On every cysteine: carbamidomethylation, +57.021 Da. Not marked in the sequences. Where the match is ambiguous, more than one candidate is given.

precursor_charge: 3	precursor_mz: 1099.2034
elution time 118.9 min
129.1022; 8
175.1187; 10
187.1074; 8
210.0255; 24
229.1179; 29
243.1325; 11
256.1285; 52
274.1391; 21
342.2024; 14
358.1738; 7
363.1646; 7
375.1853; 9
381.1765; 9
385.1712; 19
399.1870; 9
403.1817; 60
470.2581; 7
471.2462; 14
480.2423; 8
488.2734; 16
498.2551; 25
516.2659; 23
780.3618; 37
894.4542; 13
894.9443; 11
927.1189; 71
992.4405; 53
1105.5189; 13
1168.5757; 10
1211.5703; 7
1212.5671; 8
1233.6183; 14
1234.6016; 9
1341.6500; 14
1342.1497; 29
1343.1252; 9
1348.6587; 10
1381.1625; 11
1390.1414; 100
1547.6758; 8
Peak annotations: y1 = 175.1187 | internal SV = 187.1074 | internal VE = 229.1179 | internal EL = 243.1325 | b3-H2O = 256.1285 | b3 = 274.1391 | internal VEL = 342.2024 | internal PPY = 358.1738 | a4 = 375.1853 | b4-H2O = 385.1712 | b4 = 403.1817 | a5 = 488.2734 | b5-H2O = 498.2551 | b5 = 516.2659 | y6 = 780.3618 | y8 = 992.4405 | y9 = 1105.5189 | y10 = 1233.6183 | y24^2+ = 1341.6500 | b26-NH3^2+ = 1342.1497 | y25-H2O^2+ = 1381.1625
Best candidate: SSVELPPYSGTVLCGTQAVDKLPDGQEYQR isolated at M+1 (90%)
Molecular formula: C142H224N38O50S; Monoisotopic mass: 3293.5874 Da; Explained intensity: 58%; Bond coverage: 9 of 29; Protein match: Ubiquitin carboxyl-terminal hydrolase 10 (USP10, Q14694); Species: Homo sapiens; Precursor neutral mass: 3294.588 Da (M+1 peak); Residues the ladder does not order: S1-V3, P7-D20, P23-D24, G25-Q29

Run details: Taxonomy: Homo sapiens. Conditions of this sample: strain: primary erythroid progenitor (CFU-E) cells; material: whole cell lysate; clinical group: healthy donor; treatment: unstimulated, growth factor deprived; method: label-free LC-MS/MS, Q Exactive. Proteolysis was carried out with trypsin. Fragmented using HCD.